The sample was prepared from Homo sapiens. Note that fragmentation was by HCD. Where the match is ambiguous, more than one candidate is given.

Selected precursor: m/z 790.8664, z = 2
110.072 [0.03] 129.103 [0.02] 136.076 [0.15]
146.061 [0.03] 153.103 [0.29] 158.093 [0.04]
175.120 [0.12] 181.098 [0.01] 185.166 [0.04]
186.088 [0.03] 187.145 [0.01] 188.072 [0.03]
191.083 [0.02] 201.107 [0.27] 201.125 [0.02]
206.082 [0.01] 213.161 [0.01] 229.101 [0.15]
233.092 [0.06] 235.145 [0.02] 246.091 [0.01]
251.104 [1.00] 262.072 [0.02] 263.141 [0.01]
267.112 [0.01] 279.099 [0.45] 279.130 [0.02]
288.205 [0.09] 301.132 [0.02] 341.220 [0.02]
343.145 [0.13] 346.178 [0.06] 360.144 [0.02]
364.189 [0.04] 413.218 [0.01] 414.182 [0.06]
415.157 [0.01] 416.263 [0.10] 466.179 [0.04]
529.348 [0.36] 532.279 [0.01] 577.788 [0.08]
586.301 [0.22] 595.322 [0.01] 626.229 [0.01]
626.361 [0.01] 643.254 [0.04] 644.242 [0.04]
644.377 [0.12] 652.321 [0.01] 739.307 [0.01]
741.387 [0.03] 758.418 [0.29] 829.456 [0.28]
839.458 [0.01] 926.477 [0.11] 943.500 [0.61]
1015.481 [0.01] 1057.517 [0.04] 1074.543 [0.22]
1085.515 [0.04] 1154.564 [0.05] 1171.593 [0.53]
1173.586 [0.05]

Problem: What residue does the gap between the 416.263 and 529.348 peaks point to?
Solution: Observed difference: 113.085. Matching residue: leucine or isoleucine (L/I). Residue mass: 113.084.

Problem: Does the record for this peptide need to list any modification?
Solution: No, nothing to report.

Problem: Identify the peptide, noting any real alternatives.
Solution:
1. DYMPMNANDLQLR [0.99]

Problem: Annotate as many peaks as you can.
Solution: Imm-Y at 136.076 | y1-NH3 at 158.093 | y1 at 175.120 | int. NA at 186.088 | int. MP-CO at 201.107 | int. MP at 229.101 | int. MN at 246.091 | a2 at 251.104 | b2 at 279.099 | y2 at 288.205 | int. PMN at 343.145 | int. MPM at 360.144 | int. PMNA at 414.182 | int. NAND at 415.157 | y3 at 416.263 | y4 at 529.348 | y10-NH3(2+) at 577.788 | y10(2+) at 586.301 | y5-H2O at 626.361 | int. PMNAND at 643.254 | y5 at 644.377 | y6-NH3 at 741.387 | y6 at 758.418 | y7 at 829.456 | y8-NH3 at 926.477 | y8 at 943.500 | y9-NH3 at 1057.517 | y9 at 1074.543 | y10-NH3 at 1154.564 | y10 at 1171.593

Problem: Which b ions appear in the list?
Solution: b2.

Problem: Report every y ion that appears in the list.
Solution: y1, y2, y3, y4, y5, y6, y7, y8, y9 and y10.

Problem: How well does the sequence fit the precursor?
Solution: From the calculated m/z, 790.8634, an error of +3.8 ppm follows.

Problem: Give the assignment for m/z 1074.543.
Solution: m/z 1074.543 corresponds to y9, i.e. the last 9 residues (MNANDLQLR), charge 1+.